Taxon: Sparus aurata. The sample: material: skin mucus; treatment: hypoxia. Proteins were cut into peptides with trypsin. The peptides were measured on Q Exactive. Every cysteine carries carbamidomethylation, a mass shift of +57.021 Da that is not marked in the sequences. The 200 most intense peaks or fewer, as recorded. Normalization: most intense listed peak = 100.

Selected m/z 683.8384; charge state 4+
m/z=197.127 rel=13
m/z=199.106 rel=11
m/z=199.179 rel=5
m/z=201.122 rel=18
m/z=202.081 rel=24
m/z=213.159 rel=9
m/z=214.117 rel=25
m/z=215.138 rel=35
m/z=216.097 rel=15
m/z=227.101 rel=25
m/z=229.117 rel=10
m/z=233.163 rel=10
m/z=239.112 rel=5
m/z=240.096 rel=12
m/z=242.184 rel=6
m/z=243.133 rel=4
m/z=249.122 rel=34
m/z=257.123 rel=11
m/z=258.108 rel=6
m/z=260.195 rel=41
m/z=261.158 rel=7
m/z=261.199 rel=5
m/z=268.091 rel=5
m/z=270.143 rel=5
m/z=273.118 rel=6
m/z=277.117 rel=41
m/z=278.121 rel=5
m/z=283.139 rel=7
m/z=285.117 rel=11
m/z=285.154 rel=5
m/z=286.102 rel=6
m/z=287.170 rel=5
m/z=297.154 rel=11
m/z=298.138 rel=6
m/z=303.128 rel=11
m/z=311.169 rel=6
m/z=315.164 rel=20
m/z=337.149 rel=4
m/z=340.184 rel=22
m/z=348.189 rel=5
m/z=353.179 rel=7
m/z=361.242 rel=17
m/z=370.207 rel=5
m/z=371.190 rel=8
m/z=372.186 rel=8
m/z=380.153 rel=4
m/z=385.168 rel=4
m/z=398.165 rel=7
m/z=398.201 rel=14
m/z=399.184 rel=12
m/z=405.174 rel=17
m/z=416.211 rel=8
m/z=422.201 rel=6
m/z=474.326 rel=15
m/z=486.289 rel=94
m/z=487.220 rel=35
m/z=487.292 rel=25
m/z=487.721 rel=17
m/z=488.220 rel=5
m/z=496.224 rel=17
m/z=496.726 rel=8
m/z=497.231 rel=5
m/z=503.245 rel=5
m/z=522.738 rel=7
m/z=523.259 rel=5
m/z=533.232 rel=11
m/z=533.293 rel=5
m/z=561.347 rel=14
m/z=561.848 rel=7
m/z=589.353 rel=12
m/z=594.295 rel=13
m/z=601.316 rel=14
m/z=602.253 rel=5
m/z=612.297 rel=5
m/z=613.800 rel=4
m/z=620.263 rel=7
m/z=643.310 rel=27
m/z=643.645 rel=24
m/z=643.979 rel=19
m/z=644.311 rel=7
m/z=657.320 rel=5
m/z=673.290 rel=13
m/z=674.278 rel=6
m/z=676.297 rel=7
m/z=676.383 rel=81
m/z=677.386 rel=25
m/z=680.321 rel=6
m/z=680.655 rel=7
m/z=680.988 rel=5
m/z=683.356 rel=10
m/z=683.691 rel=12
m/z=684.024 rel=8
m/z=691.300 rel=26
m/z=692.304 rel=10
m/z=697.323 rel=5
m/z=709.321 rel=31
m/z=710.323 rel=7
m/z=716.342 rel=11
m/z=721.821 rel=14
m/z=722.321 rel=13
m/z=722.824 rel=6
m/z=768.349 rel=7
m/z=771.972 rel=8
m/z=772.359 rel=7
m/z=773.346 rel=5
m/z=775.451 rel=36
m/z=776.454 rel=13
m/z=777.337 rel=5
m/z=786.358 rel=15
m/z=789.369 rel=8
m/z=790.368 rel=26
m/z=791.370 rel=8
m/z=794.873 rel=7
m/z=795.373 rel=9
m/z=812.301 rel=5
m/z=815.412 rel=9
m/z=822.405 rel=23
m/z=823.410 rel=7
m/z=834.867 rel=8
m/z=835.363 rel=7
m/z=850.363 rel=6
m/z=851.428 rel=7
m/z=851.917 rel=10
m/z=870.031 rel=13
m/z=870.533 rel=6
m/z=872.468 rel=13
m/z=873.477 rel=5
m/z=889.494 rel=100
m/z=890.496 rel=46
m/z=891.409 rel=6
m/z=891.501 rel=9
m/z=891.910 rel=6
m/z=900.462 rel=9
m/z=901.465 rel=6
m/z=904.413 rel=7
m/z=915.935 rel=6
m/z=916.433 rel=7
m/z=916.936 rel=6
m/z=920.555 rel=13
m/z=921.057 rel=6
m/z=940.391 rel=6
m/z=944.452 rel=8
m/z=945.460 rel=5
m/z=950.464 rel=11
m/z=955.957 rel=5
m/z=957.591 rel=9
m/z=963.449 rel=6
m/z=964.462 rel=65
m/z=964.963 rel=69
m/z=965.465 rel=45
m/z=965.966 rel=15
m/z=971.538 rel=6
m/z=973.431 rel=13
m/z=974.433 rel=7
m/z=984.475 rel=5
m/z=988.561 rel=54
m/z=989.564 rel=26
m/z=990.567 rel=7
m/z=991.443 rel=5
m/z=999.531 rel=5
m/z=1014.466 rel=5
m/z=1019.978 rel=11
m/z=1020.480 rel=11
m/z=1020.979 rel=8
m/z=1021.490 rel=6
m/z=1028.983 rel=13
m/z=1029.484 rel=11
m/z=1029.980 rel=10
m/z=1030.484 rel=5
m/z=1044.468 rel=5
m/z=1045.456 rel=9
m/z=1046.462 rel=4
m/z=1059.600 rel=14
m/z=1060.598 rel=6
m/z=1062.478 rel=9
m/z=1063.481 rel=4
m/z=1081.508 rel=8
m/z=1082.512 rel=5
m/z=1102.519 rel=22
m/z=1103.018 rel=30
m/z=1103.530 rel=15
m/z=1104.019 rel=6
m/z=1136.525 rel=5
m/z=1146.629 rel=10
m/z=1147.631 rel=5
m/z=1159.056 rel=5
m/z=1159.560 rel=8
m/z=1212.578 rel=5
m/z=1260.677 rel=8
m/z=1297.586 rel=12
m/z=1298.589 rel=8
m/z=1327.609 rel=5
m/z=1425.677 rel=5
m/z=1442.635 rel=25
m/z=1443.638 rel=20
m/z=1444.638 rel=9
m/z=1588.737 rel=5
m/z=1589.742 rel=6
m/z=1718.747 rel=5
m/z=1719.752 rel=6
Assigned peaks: 260.195 y2 +LK, 486.289 y4 +PE, 601.316 y5 +D, 716.342 y6 +D, 815.412 y7 +V, 944.452 y8 +E, 1081.508 y9 +H, 1297.586 y11 +SE, 1425.677 y12 +K, 1588.737 y13 +Y, 794.873 y13^2+, 915.935 y15^2+ +EL, 964.462 y16^2+ +P, 643.310 y16^3+, 1028.983 y17^2+ +E, 1102.519 y18^2+ +F, 1159.056 y19^2+ +L, 215.138 b2 +IT, 416.211 b4 +NS, 242.184 y2-H2O, 786.358 y13-NH3^2+, 955.957 y16-NH3^2+, 1019.978 y17-H2O^2+, 197.127 b2-H2O, 311.169 b3-H2O, 398.201 b4-H2O, 399.184 b4-NH3, 1014.466 b9-NH3, 285.117 TNS-H2O internal, 297.154 NSL-H2O internal, 303.128 TNS internal, 315.164 NSL internal, 340.184 PEL internal, 348.189 SLF internal, 503.245 PELY internal, 261.199 y2 13C, 487.292 y4 13C, 643.645 y16^3+ 13C, 643.979 y16^3+ 13C2, 644.311 y16^3+ 13C3, 795.373 y13^2+ 13C, 916.433 y15^2+ 13C, 916.936 y15^2+ 13C2, 945.460 y8 13C, 964.963 y16^2+ 13C, 965.465 y16^2+ 13C2, 965.966 y16^2+ 13C3, 1020.480 y17-H2O^2+ 13C, 1020.979 y17-H2O^2+ 13C2, 1029.484 y17^2+ 13C, 1029.980 y17^2+ 13C2, 1030.484 y17^2+ 13C3, 1082.512 y9 13C, 1103.018 y18^2+ 13C, 1159.560 y19^2+ 13C, 1298.589 y11 13C, 1589.742 y13 13C
Best hit: ITNSLFEPELYKSEHEVDDPELK
Conf.: very strong, 99%
Lower-ranked matches: none found
Mass error: +0.6 ppm
Bonds covered: 16 of 22
Precursor neutral mass: 2731.324 Da
Another precursor seems to contribute: FEQQSAVNSAVNVSDLTLK (3+, m/z 684.02): 277.117 b2, 361.242 y3, 405.174 b3, 474.326 y4, 533.232 b4, 589.353 y5, 620.263 b5, 676.383 y6, 691.300 b6, 775.451 y7, 790.368 b7, 889.494 y8, 904.413 b8, 988.561 y9, 991.443 b9, 1059.600 y10, 1062.478 b10, 1146.629 y11, 1260.677 y12